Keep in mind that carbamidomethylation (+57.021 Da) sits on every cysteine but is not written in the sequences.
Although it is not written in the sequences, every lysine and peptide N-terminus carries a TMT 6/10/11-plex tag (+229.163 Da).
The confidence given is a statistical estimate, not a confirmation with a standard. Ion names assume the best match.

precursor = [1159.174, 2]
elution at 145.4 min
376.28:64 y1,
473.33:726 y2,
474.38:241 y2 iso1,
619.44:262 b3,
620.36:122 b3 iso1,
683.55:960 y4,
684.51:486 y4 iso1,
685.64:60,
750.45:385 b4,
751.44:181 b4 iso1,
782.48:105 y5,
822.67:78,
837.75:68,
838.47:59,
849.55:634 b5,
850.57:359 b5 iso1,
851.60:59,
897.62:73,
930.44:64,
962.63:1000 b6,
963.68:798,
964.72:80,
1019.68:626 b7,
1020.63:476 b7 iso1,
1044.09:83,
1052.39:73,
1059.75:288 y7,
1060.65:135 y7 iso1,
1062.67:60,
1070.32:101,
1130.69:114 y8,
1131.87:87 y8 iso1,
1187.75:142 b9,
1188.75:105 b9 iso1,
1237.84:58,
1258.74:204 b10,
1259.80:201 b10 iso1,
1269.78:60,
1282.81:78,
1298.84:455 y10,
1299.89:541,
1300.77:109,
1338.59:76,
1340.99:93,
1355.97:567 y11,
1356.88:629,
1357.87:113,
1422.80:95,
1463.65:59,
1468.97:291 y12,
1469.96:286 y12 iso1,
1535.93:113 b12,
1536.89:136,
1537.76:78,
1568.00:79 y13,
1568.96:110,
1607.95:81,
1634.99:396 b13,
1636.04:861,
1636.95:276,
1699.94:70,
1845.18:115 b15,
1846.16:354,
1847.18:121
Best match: LFEMVLGPAAYNVPLPK (0.99)
Molecular formula: C105[13C]8H179N21[15N]2O26S; Calculated mass: 2316.3321 Da; Species: Homo sapiens

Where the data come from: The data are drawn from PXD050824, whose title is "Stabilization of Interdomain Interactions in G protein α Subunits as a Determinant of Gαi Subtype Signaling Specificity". Material from Homo sapiens was analysed. The protein sample was treated with trypsin for digestion. Spectra were acquired by CID fragmentation; the instrument was Orbitrap Fusion. Fragment tolerance: 0.5 m/z.